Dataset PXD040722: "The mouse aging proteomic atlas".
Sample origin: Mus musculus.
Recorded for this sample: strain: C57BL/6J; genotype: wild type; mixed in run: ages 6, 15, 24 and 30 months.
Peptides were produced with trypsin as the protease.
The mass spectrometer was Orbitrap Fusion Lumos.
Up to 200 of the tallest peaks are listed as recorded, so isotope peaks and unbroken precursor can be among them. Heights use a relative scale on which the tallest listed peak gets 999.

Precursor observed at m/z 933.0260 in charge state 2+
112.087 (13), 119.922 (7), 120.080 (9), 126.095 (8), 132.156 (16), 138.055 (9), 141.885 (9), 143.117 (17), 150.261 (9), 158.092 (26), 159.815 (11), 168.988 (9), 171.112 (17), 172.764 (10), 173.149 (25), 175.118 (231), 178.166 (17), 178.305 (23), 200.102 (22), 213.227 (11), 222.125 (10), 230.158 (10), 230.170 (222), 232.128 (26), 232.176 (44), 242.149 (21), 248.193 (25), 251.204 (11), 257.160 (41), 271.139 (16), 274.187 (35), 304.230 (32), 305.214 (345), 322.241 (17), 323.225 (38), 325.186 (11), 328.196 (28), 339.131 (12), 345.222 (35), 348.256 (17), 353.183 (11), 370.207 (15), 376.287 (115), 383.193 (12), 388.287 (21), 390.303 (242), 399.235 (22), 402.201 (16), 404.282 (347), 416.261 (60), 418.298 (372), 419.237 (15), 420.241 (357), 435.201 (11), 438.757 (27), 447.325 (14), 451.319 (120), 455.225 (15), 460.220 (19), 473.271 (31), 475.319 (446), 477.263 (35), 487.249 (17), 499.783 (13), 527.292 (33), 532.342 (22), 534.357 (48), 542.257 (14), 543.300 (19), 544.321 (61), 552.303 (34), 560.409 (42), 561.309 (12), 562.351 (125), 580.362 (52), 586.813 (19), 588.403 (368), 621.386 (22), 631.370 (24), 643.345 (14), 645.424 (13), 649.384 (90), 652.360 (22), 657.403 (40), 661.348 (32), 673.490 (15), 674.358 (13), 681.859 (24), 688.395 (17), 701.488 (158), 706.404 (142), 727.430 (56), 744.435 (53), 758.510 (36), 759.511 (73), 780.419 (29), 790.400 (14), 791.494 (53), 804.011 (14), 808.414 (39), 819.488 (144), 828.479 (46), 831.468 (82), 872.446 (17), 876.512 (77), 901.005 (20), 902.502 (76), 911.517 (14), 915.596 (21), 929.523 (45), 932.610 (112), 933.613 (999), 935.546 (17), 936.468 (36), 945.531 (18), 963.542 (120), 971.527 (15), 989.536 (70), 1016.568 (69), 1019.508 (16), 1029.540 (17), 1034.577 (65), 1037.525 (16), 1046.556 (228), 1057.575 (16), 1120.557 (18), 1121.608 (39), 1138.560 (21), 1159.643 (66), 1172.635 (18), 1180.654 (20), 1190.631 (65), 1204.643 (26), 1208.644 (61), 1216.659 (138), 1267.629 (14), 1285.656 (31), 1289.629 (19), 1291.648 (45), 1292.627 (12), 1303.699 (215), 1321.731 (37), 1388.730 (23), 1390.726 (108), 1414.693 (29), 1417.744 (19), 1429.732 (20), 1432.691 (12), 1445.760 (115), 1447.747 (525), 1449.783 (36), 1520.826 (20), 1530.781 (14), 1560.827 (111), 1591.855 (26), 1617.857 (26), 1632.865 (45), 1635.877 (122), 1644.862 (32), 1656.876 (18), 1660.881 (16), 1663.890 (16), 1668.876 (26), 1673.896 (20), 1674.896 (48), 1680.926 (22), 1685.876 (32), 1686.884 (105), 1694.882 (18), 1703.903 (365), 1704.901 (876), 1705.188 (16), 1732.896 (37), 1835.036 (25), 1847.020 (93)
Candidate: [TMTpro]-LGSSGLGSASSIQAAVR - very strong
Elemental formula: C72[13C]7H138N22[15N]2O27 | Monoisotopic mass: 1864.0339 Da | Cleavages seen: 16 of 16 | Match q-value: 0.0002 | Protein's organism: Mus musculus | Observed mass: 1864.037 Da | Stretches of unproven order: none
Identified fragments:
112.09 immonium R-NH3
143.12 int(GL-CO)
158.09 y1-NH3
171.11 int(GL)
175.12 y1
200.10 int(QA)
242.15 int(IQ)
257.16 y2-NH3
271.14 int(QAA)
274.19 y2
305.21 intact tag
328.20 y3-NH3
345.22 y3
370.21 int(QAAV)
390.30 a1
399.24 y4-NH3
416.26 y4
418.30 b1
447.33 a2
475.32 b2
527.29 y5-NH3
534.36 a3
544.32 y5
562.35 b3
621.39 a4
631.37 b4-H2O
643.35 y14-H2O^2+
649.38 b4
657.40 y6
688.40 b5-H2O
706.40 b5
744.44 y7
791.49 a6
819.49 b6
831.47 y8
876.51 b7
902.50 y9
935.55 a8
945.53 b8-H2O
963.54 b8
971.53 y10-H2O
989.54 y10
1016.57 b9-H2O
1029.54 y11-NH3
1034.58 b9
1046.56 y11
1121.61 b10
1159.64 y12
1180.65 a11
1190.63 b11-H2O
1208.64 b11
1216.66 y13
1303.70 y14
1321.73 b12
1390.73 y15
1429.73 y16-H2O
1447.75 y16
1449.78 b13
1520.83 b14
1591.86 b15
1673.90 b16-NH3